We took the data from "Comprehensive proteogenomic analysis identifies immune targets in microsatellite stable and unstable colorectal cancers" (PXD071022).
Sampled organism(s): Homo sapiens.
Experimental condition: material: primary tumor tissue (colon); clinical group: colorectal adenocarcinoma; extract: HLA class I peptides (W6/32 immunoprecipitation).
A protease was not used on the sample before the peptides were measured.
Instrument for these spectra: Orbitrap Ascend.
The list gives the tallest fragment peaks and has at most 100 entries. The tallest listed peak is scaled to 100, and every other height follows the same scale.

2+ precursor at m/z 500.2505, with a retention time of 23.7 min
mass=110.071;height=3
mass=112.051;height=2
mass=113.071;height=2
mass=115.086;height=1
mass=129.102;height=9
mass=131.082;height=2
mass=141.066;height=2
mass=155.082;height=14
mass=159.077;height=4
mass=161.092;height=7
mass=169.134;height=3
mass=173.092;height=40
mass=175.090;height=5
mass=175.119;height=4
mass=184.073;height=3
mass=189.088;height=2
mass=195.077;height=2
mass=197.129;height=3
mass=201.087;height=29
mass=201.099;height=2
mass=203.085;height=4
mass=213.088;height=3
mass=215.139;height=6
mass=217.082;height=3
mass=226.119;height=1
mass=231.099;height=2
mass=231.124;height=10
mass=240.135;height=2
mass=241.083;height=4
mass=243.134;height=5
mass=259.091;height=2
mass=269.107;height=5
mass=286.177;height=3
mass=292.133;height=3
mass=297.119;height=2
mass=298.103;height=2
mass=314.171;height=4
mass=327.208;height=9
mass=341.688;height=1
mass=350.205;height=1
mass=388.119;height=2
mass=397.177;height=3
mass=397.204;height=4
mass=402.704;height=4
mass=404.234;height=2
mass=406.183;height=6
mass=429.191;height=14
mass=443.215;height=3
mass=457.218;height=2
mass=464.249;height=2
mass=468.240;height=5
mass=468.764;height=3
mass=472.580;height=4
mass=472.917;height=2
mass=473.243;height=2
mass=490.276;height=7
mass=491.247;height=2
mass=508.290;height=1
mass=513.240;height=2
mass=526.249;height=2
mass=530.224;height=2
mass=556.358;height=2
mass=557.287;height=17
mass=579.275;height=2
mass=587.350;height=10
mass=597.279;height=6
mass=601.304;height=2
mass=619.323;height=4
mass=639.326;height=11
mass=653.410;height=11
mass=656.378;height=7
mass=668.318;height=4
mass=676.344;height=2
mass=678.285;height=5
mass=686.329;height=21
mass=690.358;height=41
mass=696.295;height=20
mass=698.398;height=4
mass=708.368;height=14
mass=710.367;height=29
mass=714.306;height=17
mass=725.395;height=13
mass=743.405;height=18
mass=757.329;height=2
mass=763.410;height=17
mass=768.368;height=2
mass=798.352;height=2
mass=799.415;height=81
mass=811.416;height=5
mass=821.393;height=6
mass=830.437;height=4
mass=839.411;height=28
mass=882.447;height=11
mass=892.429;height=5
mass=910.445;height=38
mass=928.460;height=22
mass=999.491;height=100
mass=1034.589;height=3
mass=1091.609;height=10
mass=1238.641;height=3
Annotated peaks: imm. H (110.07), y2 (161.09), a2 (173.09), internal MA-CO (175.09), b2 (201.09), internal MA (203.09), internal EL-CO (215.14), internal EL (243.13), internal HM (269.11), a3 (286.18), y3 (292.13), b3 (314.17), internal KHM (397.20), y4 (429.19), b4 (443.22), internal KHMA (468.24), p-H2O++ (491.25), internal LEKH (508.29), internal EKHM (526.25), y5 (557.29), y6-H2O (668.32), y6 (686.33), b6-H2O (690.36), b6 (708.37), y7 (799.42), a7 (811.42), b7-H2O (821.39), b7 (839.41), a8 (882.45), b8-H2O (892.43), b8 (910.45), y8 (928.46), p (999.49)
Matches:
1) AELEKHMAA (0.99)
Modified residues: none | Mass error: +0.9 ppm | Explained intensity: 61% | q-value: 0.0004 | Source protein: Ribosome-binding protein 1 (RRBP1, Q9P2E9) | Protein's organism: Homo sapiens